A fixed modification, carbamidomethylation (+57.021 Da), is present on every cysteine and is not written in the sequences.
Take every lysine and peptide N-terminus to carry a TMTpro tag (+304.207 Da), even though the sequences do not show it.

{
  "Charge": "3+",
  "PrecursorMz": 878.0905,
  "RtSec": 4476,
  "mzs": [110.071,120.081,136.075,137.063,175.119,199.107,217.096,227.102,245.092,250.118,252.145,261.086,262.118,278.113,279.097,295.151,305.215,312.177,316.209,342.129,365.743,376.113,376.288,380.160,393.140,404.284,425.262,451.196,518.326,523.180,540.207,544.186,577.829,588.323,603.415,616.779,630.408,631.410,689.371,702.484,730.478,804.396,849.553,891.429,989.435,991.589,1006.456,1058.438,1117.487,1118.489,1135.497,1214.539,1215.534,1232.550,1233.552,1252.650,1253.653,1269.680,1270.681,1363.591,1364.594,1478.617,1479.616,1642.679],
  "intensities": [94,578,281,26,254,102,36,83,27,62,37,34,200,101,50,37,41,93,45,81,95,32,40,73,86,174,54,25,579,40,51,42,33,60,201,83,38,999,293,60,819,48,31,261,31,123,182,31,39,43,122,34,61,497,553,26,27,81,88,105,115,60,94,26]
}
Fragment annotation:
- 175.119: y(1)
- 312.177: y(2)
- 425.262: y(3)
- 588.323: y(4)
- 689.371: y(5)
- 804.396: y(6)
- 891.429: y(7)
- 1006.456: y(8)
- 1135.497: y(9)
- 1232.550: y(10)
- 616.779: y(10)²⁺
- 1363.591: y(11)
- 1478.617: y(12)
- 404.284: b(1)
- 518.326: b(2)
- 631.410: b(3)
- 730.478: b(4)
- 991.589: b(6)
- 1269.680: b(8)
- 295.151: y(2)-NH3
- 989.435: y(8)-NH3
- 1117.487: y(9)-H2O
- 1214.539: y(10)-H2O
- 1215.534: y(10)-NH3
- 1252.650: b(8)-NH3
- 376.288: a(1)
- 603.415: a(3)
- 702.484: a(4)
- 199.107: int PE-CO
- 227.102: int PE
- 250.118: int NY-CO
- 262.118: int FN
- 278.113: int NY
- 279.097: int YD
- 342.129: int PED
- 393.140: int NYD
- 540.207: int FNYD
- 544.186: int PEDSD
- 110.071: H immonium
- 120.081: F immonium
- 136.075: Y immonium
- 305.215: whole tag
- 1118.489: y(9)-H2O 13C
- 1233.552: y(10) 13C
- 1253.653: b(8)-NH3 13C
- 1270.681: b(8) 13C
- 1364.594: y(11) 13C
- 1479.616: y(12) 13C
Sequences that fit:
1) VNIVFNYDMPEDSDTYLHR	almost certain
Calculated monoisotopic mass: 2631.2600 Da | Mass error: -3.9 ppm

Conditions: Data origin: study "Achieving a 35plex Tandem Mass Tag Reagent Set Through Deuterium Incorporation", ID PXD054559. Species sampled: Homo sapiens. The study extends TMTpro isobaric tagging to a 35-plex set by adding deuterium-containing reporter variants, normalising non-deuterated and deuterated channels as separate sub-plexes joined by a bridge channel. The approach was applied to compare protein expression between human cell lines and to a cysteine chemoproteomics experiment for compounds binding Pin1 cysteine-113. Sample details: material: cells. Protease: trypsin. Frag. method: HCD.